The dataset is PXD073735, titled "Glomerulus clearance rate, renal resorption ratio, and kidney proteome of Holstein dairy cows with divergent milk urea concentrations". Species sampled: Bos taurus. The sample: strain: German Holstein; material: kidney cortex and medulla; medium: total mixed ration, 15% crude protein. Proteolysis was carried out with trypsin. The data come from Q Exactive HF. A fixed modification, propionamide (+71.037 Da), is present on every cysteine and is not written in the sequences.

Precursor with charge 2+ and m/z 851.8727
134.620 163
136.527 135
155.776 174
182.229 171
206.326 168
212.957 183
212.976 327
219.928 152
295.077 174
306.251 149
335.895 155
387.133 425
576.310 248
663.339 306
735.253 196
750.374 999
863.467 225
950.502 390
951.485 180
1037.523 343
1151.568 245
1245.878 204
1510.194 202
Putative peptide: EQM[+15.9949]M[+15.9949]NSSISSGSGSLR (0.90)
Modifications: oxidation on M3 and oxidation on M4; Backbone bonds with an ion: 7 of 15; From protein: Disks large homolog 1 (DLG1, A0A3Q1MC76); Position in protein: 562-577; Protein's organism: Bos taurus; Neutral mass: 1701.731 Da
Matched peaks:
y8 750.374
b3-H2O 387.133
y10 950.502
y11 1037.523
y7 663.339
y6 576.310
y12 1151.568
y9 863.467
b6-H2O 735.253
int. M[+15.9949]M[+15.9949] 295.077